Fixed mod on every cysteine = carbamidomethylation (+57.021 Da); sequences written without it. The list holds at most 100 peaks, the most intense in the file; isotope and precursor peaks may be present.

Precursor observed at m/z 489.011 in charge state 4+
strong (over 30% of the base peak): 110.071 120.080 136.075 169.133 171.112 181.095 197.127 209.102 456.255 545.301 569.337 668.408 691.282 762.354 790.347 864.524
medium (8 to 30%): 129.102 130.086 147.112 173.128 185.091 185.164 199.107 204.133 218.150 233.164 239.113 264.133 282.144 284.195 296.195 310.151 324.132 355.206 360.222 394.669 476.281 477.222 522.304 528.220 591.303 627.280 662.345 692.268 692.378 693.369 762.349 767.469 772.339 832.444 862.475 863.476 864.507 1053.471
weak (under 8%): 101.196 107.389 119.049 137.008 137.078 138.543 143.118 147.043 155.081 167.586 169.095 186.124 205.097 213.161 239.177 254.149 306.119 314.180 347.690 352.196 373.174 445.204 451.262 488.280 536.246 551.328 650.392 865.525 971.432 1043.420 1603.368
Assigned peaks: 110.071 is imm. H, 120.080 is imm. F, 129.102 is y1-H2O, 130.086 is y1-NH3, 136.075 is imm. Y, 137.078 is imm. Y M+1, 147.112 is y1, 169.133 is int VP-CO, 171.112 is int PT-CO, 181.095 is int PT-H2O, 185.164 is int VI-CO, 197.127 is int VP, 199.107 is int PT, 205.097 is int GF, 209.102 is int HA, 213.161 is int VI, 218.150 is y2, 239.113 is int TH, 296.195 is int PVV, 310.151 is int THA, 352.196 is int ITH, 355.206 is y3, 451.262 is int VITH, 456.255 is y4, 536.246 is b10-H2O^2, 551.328 is y5-H2O, 569.337 is y5, 650.392 is y6-H2O, 668.408 is y6, 691.282 is b6, 762.354 is a7, 767.469 is y7, 772.339 is b7-H2O, 790.347 is b7, 864.524 is y8, 865.525 is y8 M+1
Proposed peptide: YGFHADVPTTPVVITHAK [99%]
Mods: none
Molecular formula: C91H137N23O25
Explained intensity: 67%
Bonds covered: 10 of 17
Measured neutral mass: 1952.015 Da
Residues the ladder does not order: Y1-D6, P8-T10

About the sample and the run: Digested with trypsin. The data come from Q Exactive. Charge deconvolution was applied to those fragments whose charge was readable.